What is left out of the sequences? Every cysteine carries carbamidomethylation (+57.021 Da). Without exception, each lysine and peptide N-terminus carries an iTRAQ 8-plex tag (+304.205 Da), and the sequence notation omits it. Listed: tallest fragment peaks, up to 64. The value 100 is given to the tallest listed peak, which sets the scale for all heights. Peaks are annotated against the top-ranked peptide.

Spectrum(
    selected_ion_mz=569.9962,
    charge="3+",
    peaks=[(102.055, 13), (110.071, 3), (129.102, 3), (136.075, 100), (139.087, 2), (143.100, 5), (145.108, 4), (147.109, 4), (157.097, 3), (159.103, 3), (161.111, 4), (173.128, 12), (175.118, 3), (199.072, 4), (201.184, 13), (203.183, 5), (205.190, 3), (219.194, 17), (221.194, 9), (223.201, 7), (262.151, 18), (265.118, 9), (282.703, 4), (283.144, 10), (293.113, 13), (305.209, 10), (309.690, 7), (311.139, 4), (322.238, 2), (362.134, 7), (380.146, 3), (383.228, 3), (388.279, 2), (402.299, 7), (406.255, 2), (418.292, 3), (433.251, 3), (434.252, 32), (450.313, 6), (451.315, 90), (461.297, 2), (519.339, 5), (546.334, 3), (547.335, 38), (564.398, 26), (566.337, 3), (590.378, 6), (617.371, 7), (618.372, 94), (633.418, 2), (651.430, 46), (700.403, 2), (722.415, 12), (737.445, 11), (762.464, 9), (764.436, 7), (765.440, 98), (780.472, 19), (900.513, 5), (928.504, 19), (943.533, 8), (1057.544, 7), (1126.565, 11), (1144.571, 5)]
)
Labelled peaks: 102.06 [imm. E], 136.08 [imm. Y], 265.12 [internal-YE-CO], 282.70 [y2^2+], 283.14 [internal-FY-CO], 293.11 [internal-YE], 305.21 [tag ion], 311.14 [internal-FY], 406.26 [a1], 434.25 [b1], 451.32 [y1], 519.34 [a2], 547.34 [b2], 564.40 [y2], 590.38 [a3], 618.37 [b3], 633.42 [y3-H2O], 651.43 [y3], 737.45 [a4], 762.46 [y4-H2O], 765.44 [b4], 780.47 [y4], 900.51 [a5], 928.50 [b5], 943.53 [y5], 1057.54 [b6], 1126.57 [b7-H2O], 1144.57 [b7]
Interpretation: EIAFYESLK (0.99)
PTMs: only the fixed ones
Elemental formula: C66[13C]14H126N16[15N]2O22
Matched intensity: 78%
From protein: Kinase (PTTT1_LOCUS51532, A0A8J9X8E0)
Residues: 68-76
Species: Phaeodactylum tricornutum

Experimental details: Material from Phaeodactylum tricornutum was analysed. Sample details: material: cells. The digestion used trypsin. The instrument used was LTQ Orbitrap Velos.